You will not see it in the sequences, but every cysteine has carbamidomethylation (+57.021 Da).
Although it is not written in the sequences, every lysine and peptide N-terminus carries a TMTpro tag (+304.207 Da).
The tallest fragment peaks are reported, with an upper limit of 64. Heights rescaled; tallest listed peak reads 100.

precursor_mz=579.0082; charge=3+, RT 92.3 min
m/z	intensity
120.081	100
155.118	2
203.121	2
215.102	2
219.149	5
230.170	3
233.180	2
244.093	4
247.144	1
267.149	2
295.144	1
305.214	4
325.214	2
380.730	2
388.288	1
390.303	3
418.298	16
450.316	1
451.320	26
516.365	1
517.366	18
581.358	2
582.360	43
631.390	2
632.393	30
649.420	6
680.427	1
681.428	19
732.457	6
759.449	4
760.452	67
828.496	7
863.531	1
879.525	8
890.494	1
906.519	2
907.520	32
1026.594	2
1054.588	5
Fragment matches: 451.320 [y1]; 582.360 [y2]; 681.428 [y3]; 828.496 [y4]; 418.298 [b1]; 517.366 [b2]; 632.393 [b3]; 760.452 [b4]; 907.520 [b5]; 1054.588 [b6]; 890.494 [b5-NH3]; 390.303 [a1]; 732.457 [a4]; 879.525 [a5]; 1026.594 [a6]; 215.102 [internal VD]; 219.149 [internal FV-CO]; 244.093 [internal DQ]; 247.144 [internal FV]; 267.149 [internal FF-CO]; 295.144 [internal FF]; 120.081 [immonium F]; 305.214 [cleaved tag]
Best match: LVDQFFVMK [near certain, 99%]
Molecular formula: C70[13C]14H133N13[15N]4O19S | Calculated mass: 1734.0035 Da | Source protein: Dedicator of cytokinesis protein 4 (Dock4, A0A8I5ZNR8) | Protein positions: 1585-1593 | Observed mass: 1734.003 Da | Order not shown by the fragments: none

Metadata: Species of origin: Rattus norvegicus. Recorded for this sample: material: hippocampus; time: aged (70 weeks old at start); tmt mix: ethanol gavage and water gavage rats; fraction: 19. Protein cleavage by trypsin. The instrument was Q Exactive HF.